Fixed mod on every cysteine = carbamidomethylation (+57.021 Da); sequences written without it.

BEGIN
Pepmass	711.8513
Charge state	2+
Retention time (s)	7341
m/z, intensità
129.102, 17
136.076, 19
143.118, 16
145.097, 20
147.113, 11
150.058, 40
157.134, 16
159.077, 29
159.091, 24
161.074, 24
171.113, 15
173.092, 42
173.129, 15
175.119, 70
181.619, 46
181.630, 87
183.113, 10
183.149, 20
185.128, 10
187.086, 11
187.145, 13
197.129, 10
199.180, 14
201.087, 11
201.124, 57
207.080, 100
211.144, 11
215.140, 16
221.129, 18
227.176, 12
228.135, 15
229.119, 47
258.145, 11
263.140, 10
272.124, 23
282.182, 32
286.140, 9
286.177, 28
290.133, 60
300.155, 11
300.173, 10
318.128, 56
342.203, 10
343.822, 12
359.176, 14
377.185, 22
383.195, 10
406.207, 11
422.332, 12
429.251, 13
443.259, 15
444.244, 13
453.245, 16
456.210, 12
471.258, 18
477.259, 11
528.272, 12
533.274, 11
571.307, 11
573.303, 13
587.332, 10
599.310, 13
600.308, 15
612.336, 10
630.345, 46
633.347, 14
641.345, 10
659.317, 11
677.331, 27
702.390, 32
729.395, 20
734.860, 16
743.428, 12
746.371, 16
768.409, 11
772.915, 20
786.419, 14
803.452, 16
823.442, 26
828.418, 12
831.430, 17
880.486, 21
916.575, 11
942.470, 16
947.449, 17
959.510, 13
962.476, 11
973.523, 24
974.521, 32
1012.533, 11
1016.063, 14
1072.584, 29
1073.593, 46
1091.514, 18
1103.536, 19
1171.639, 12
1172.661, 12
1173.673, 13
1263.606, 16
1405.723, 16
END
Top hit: MWPLAFGSGVGLGM (0.99)
Mods: none
Formula: C66H99N15O16S2
Calculated monoisotopic mass: 1421.6836 Da
Intensity explained: 24%
Backbone bonds with an ion: 8 of 13
Explained peaks: y2+ = 207.080 | a2+ = 290.133 | b2+ = 318.128 | y1+ = 150.058 | int PLA = 282.182 | y8+ = 677.331 | W immonium = 159.091 | y4+ = 377.185 | b11+ = 1103.536 | b9+ = 947.449 | b6+ = 746.371 | int GLG = 228.135 | y4-H2O+ = 359.176 | int PLAFGS = 573.303 | int PLAF = 429.251 | y6+ = 533.274 | y8-H2O+ = 659.317

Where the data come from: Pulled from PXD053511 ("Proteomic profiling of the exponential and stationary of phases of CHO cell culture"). The sample under study is from Cricetulus griseus. Recorded for this sample: strain: CHO-K1GS (non-antibody producing); material: cell pellet; medium: CD FortiCHO with 4 mM L-glutamine; treatment: cycloheximide before harvest; dose: 100 µg/ml for 5 min; time: 96 h (exponential phase). Digestion protease: trypsin. Fragmentation: HCD; instrument: Orbitrap Eclipse.